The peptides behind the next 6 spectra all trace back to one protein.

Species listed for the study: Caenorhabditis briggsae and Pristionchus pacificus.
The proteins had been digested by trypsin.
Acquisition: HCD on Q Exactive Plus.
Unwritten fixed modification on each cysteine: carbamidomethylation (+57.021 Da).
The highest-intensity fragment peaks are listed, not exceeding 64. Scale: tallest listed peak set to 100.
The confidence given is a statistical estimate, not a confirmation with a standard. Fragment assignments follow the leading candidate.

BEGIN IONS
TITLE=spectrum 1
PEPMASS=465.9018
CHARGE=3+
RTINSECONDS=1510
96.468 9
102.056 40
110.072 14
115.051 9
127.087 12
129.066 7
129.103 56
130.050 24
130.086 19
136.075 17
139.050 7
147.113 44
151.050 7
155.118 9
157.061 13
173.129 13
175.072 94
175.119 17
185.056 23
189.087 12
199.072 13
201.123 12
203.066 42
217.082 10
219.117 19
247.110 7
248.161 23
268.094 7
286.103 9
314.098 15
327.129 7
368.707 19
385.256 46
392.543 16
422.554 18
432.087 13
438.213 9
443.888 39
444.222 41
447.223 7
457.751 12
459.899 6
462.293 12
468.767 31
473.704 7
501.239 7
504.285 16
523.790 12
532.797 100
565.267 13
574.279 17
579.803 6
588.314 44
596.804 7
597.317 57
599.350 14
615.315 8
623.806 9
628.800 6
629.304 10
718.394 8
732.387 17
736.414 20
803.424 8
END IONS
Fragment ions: 147.113 (y1), 248.161 (y2), 462.293 (y4), 599.350 (y5), 736.414 (y6), 368.707 (y6(2+)), 468.767 (y8(2+)), 504.285 (y9(2+)), 532.797 (y10(2+)), 597.317 (y11(2+)), 203.066 (b2), 129.103 (y1-H2O), 130.086 (y1-NH3), 718.394 (y6-H2O), 523.790 (y10-H2O(2+)), 588.314 (y11-H2O(2+)), 185.056 (b2-H2O), 314.098 (b3-H2O), 175.072 (a2), 459.899 (precursor-H2O(3+)), 129.066 (int. GA), 173.129 (int. SI-CO), 189.087 (int. SE-CO), 199.072 (int. SE-H2O), 201.123 (int. SI), 217.082 (int. SE), 102.056 (imm E), 110.072 (imm H)
Putative IDs:
1. DSEGASIHHTLTK (0.99)

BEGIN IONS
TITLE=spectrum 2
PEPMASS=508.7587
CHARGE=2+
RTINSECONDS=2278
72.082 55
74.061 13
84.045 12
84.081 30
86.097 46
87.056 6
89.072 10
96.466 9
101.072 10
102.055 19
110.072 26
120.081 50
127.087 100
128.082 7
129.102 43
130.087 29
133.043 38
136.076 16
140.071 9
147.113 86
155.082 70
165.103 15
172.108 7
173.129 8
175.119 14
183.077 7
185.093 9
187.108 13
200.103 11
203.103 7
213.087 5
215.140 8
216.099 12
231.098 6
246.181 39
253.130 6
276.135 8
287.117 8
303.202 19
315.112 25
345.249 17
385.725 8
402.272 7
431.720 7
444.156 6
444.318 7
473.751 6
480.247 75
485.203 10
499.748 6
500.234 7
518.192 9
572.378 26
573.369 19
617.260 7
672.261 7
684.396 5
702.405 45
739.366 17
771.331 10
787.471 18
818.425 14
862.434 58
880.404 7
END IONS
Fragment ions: 147.113 (y1), 246.181 (y2), 345.249 (y3), 444.318 (y4), 702.405 (y6), 862.434 (y7), 431.720 (y7(2+)), 480.247 (y8(2+)), 155.082 (b2), 315.112 (b3), 444.156 (b4), 672.261 (b6), 771.331 (b7), 129.102 (y1-H2O), 130.087 (y1-NH3), 684.396 (y6-H2O), 127.087 (a2), 287.117 (a3), 499.748 (precursor-H2O(2+)), 518.192 (int. CEEV), 72.082 (imm V), 84.045 (imm E-H2O), 84.081 (imm K-NH3), 102.055 (imm E), 133.043 (imm C(cam))
Putative IDs:
1. GPCEEVVVK (0.99)

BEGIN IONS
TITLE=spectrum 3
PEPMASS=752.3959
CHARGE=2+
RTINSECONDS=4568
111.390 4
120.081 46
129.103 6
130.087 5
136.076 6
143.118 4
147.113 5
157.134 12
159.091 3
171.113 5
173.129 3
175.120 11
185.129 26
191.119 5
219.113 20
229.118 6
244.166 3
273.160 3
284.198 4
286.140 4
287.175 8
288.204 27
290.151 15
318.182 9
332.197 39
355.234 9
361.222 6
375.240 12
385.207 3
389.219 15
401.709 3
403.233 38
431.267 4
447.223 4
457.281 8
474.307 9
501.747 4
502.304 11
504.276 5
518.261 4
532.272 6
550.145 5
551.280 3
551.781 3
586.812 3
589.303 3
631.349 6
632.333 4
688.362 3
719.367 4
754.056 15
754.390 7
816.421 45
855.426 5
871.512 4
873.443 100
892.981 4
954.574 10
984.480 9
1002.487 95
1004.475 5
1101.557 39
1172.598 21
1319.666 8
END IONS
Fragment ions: 175.120 (y1), 288.204 (y2), 504.276 (y4), 632.333 (y5), 719.367 (y6), 816.421 (y7), 873.443 (y8), 1002.487 (y9), 501.747 (y9(2+)), 551.280 (y10(2+)), 1172.598 (y11), 1319.666 (y12), 185.129 (b2), 332.197 (b3), 403.233 (b4), 502.304 (b5), 631.349 (b6), 688.362 (b7), 1101.557 (b11), 855.426 (y8-H2O), 984.480 (y9-H2O), 157.134 (a2), 375.240 (a4), 474.307 (a5), 143.118 (int. AV-CO), 171.113 (int. AV), 191.119 (int. AF-CO), 219.113 (int. AF), 229.118 (int. VE), 286.140 (int. VEG), 290.151 (int. AFA), 318.182 (int. FAV), 389.219 (int. AFAV), 447.223 (int. FAVE), 120.081 (imm F), 551.781 (y10(2+) M+1)
Putative IDs:
1. LAFAVEGPSQTDIR (0.99)

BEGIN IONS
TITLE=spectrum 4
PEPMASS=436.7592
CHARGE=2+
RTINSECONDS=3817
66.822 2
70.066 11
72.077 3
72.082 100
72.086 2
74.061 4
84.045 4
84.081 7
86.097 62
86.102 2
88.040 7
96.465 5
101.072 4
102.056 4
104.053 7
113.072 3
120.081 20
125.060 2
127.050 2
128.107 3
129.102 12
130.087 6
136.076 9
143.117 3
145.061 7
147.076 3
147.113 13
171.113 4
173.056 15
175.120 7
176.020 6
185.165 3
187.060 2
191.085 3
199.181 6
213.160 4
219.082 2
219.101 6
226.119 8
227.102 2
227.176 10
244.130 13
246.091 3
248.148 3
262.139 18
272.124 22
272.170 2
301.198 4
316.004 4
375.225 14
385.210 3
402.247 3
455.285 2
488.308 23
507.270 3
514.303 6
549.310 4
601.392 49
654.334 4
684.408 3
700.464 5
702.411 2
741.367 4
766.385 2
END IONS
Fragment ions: 147.113 (y1), 262.139 (y2), 375.225 (y3), 488.308 (y4), 601.392 (y5), 301.198 (y5(2+)), 700.464 (y6), 173.056 (b2), 272.124 (b3), 385.210 (b4), 129.102 (y1-H2O), 130.087 (y1-NH3), 88.040 (a1), 145.061 (a2), 244.130 (a3), 185.165 (int. VI-CO), 199.181 (int. IL-CO), 213.160 (int. VI), 227.176 (int. IL), 455.285 (int. ILID), 72.082 (imm V), 84.081 (imm K-NH3), 86.097 (imm L/I)
Putative IDs:
1. DGVILIDK (0.99)

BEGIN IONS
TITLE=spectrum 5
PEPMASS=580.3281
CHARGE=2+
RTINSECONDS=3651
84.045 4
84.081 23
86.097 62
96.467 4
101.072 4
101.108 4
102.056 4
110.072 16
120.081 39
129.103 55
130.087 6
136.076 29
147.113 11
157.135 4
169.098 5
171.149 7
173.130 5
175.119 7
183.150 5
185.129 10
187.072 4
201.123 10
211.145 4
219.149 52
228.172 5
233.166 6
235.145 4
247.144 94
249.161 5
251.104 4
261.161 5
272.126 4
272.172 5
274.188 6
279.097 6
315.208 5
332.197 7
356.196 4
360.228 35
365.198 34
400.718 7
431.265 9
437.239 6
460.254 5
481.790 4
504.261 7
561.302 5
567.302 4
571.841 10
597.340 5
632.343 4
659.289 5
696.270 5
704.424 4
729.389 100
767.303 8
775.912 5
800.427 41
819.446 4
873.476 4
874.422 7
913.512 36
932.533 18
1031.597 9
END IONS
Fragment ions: 175.119 (y1), 274.188 (y2), 460.254 (y4), 561.302 (y5), 632.343 (y6), 729.389 (y7), 365.198 (y7(2+)), 800.427 (y8), 400.718 (y8(2+)), 913.512 (y9), 247.144 (b2), 360.228 (b3), 431.265 (b4), 356.196 (y7-H2O(2+)), 219.149 (a2), 157.135 (int. IA-CO), 169.098 (int. AP), 185.129 (int. IA), 187.072 (int. GE), 233.166 (int. FI-CO), 261.161 (int. FI), 332.197 (int. FIA), 84.045 (imm E-H2O), 86.097 (imm L/I), 102.056 (imm E), 120.081 (imm F)
Putative IDs:
1. VFIAPATGEVR (0.99)

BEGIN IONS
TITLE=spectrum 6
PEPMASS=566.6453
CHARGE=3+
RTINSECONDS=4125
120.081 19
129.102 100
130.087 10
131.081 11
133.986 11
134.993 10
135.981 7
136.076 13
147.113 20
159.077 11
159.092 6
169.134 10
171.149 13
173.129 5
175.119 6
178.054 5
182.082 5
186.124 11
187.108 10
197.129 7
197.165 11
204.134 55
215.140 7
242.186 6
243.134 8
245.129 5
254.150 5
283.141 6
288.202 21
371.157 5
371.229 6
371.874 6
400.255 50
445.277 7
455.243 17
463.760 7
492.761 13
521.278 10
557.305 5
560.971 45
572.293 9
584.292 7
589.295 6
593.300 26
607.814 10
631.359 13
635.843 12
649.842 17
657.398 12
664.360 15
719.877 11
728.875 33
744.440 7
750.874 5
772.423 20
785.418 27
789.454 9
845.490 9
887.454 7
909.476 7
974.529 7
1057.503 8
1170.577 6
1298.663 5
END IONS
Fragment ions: 147.113 (y1), 204.134 (y2), 400.255 (y4), 657.398 (y7), 772.423 (y8), 909.476 (y9), 455.243 (y9(2+)), 572.293 (y11(2+)), 607.814 (y12(2+)), 664.360 (y13(2+)), 728.875 (y14(2+)), 785.418 (y15(2+)), 242.186 (b2), 371.229 (b3), 789.454 (b7), 463.760 (b8(2+)), 521.278 (b9(2+)), 593.300 (b11(2+)), 1298.663 (b12), 649.842 (b12(2+)), 129.102 (y1-H2O), 130.087 (y1-NH3), 186.124 (y2-H2O), 187.108 (y2-NH3), 719.877 (y14-H2O(2+)), 584.292 (b11-H2O(2+)), 560.971 (precursor-NH3(3+)), 131.081 (int. AS-CO), 159.077 (int. AS), 169.134 (int. PV-CO), 197.129 (int. PV), 215.140 (int. LE-CO), 243.134 (int. LE), 254.150 (int. PVG), 120.081 (imm F)
Putative IDs:
1. KLELASFHDSGIPVGK (0.99)

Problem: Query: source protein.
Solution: Fln-1 (WBGene00111046, A0A2A6C239, Pristionchus pacificus).